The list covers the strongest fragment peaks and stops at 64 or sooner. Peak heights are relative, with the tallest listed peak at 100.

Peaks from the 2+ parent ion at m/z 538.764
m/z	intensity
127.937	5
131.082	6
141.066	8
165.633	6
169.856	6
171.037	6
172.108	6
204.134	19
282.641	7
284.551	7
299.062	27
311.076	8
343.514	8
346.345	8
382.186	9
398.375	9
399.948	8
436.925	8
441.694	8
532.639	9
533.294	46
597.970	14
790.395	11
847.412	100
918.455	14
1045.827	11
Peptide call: ASAGEQTLDGK
Estimated confidence: very high
Close rivals: nothing close
Modifications: none
Formula: C43H73N13O19
Share of listed intensity explained: 55%
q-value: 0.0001
Order taken from the database: A1-S2, E5-Q6, T7-D9, G10-K11
Peaks accounted for: a2 = 131.082; b2-H2O = 141.066; y2 = 204.134; y5 = 533.294; y7 = 790.395; y8 = 847.412; y9 = 918.455

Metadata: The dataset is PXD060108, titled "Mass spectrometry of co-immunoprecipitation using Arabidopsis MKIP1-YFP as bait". Organism: Arabidopsis thaliana. The sample: strain: Col-0; extract: anti-YFP co-immunoprecipitate. The digestion used trypsin. Instrument used: Q Exactive. Charge deconvolution was applied to those fragments whose charge was readable.